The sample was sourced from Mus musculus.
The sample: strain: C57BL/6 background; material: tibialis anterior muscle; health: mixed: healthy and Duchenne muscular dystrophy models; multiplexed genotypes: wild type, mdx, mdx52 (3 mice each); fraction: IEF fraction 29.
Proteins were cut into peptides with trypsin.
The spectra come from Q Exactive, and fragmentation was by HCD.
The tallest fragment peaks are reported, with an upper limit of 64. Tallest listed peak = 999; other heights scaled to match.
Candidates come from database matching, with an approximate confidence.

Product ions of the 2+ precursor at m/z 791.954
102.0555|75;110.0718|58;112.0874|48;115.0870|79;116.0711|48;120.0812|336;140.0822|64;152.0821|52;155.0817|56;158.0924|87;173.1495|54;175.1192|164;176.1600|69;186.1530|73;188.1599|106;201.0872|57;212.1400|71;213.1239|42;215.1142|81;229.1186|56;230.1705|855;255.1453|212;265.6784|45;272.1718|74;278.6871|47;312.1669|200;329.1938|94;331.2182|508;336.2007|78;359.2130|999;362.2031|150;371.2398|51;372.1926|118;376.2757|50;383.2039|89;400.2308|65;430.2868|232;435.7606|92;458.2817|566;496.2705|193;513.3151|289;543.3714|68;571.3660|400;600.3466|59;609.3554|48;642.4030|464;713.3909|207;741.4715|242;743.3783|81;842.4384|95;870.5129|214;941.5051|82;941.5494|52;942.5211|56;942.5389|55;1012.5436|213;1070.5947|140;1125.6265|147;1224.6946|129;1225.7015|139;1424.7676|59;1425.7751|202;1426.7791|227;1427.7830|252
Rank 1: [+229.1629]-EVLAVEAELAGPR
Match probability: 99%
Other contenders: none in contention
PTMs: a TMT 6/10/11-plex tag on the N-terminus
Chemical formula: C67[13C]4H120N17[15N]O22
Protein's organism: Mus musculus
Neutral mass: 1581.893 Da
Residues the ladder does not order: none
Peaks accounted for:
mz,ion
102.0555,immonium E
112.0874,immonium R-NH3
155.0817,internal-GP
158.0924,y1-NH3
175.1192,y1
201.0872,internal-EA
229.1186,internal-VE
230.1705,cleaved tag
255.1453,y2-NH3
272.1718,y2
312.1669,y3-NH3
329.1938,y3
331.2182,a1
359.2130,b1
383.2039,y4-NH3
400.2308,y4
430.2868,a2
458.2817,b2
513.3151,y5
543.3714,a3
571.3660,b3
642.4030,b4
713.3909,y7
741.4715,b5
842.4384,y8
870.5129,b6
941.5051,y9
941.5494,b7
1012.5436,y10
1070.5947,b8
1125.6265,y11
1224.6946,y12
1225.7015,y12 iso1